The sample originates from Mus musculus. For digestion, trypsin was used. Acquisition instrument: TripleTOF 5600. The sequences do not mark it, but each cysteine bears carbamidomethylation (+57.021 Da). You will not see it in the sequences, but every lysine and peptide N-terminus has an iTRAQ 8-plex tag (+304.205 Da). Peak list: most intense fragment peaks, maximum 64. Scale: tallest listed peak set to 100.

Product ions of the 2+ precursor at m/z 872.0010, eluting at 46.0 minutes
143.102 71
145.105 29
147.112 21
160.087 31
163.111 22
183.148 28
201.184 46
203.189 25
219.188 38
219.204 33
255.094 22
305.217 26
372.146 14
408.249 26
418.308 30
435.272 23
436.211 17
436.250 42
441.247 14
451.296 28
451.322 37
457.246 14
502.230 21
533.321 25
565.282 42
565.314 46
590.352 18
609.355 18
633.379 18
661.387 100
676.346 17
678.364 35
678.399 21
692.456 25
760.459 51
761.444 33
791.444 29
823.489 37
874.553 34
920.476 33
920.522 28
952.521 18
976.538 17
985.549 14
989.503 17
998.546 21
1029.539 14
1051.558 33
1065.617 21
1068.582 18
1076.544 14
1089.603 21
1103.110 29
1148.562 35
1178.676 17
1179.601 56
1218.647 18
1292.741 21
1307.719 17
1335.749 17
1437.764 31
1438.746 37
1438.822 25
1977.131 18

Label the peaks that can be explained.
451.32 y1, 692.46 y3, 823.49 y4, 1065.62 y6, 533.32 y6++, 436.25 b1, 920.52 b5, 1051.56 b6, 1179.60 b7

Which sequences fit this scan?
MEILEMQLK
P(correct): 95%
Alternative assignments: none